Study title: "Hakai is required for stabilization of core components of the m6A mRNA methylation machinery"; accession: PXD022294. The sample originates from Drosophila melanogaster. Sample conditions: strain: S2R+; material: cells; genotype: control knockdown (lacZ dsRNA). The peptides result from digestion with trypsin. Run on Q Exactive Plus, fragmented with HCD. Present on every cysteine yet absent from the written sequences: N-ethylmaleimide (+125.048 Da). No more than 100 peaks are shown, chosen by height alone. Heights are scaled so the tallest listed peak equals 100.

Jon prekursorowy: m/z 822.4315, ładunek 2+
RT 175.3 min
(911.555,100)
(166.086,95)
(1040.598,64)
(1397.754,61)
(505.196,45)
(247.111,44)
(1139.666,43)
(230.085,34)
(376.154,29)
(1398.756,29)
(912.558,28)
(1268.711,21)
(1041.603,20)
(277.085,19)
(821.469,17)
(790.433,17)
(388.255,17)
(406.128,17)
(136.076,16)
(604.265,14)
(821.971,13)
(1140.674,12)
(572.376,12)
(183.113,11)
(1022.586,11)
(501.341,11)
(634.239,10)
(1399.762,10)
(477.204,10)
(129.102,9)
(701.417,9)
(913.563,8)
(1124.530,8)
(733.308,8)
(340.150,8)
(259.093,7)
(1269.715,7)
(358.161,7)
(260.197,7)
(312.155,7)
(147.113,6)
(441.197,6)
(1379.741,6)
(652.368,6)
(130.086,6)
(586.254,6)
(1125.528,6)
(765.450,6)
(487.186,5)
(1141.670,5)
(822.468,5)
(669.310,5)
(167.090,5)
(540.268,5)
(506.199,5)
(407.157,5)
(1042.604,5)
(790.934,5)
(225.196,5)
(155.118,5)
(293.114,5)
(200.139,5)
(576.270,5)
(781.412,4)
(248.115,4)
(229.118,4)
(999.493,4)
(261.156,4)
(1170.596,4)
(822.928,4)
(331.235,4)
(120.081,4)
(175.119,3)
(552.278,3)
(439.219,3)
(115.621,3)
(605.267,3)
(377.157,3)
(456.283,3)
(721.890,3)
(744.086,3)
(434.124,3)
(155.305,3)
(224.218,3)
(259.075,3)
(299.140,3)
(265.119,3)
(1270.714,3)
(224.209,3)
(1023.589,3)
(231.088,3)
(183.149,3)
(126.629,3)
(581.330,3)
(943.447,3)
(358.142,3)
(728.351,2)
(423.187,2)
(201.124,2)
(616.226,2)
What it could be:
1) VM[Oxidation]EEVEPIEALGALK - 0.99
Formula: C72H122N16O25S | Precursor mass error: -0.2 ppm | Share of listed intensity explained: 72% | Source protein: Ubiquitin conjugation factor E4 A (Ube4A, Q9U4F8) | Residues whose order the peaks leave open: V1-M2, P7-I8
Matched peaks:
y9	911.56
y10	1040.60
y13	1397.75
b4	505.20
b2	247.11
y11	1139.67
b3	376.15
y13 M+1	1398.76
y9 M+1	912.56
y12	1268.71
y10 M+1	1041.60
internal M[Oxidation]E	277.09
precursor-CH4SO++	790.43
y4	388.26
internal M[Oxidation]EE	406.13
b5	604.27
y11 M+1	1140.67
y6	572.38
b2-CH4SO	183.11
y10-H2O	1022.59
y5	501.34
y13 M+2	1399.76
a4	477.20
y1-H2O	129.10
y7	701.42
y9 M+2	913.56
b6	733.31
internal EEV-H2O	340.15
internal EE	259.09
y12 M+1	1269.72
internal EEV	358.16
y2	260.20
b3-CH4SO	312.16
y1	147.11
b4-CH4SO	441.20
y13-H2O	1379.74
y1-NH3	130.09
b5-H2O	586.25
b4-H2O	487.19
y11 M+2	1141.67
b6-CH4SO	669.31
b5-CH4SO	540.27
b4 M+1	506.20
y10 M+2	1042.60
precursor-CH4SO++ M+1	790.93
a5	576.27
b2 M+1	248.12
internal EV	229.12
y3	331.24
b5 M+1	605.27
b3 M+1	377.16
y9++	456.28
internal M[Oxidation]E-H2O	259.08
y12 M+2	1270.71
y10-H2O M+1	1023.59
internal PIEALG	581.33
b8	943.45
b3-H2O	358.14
internal EV-CO	201.12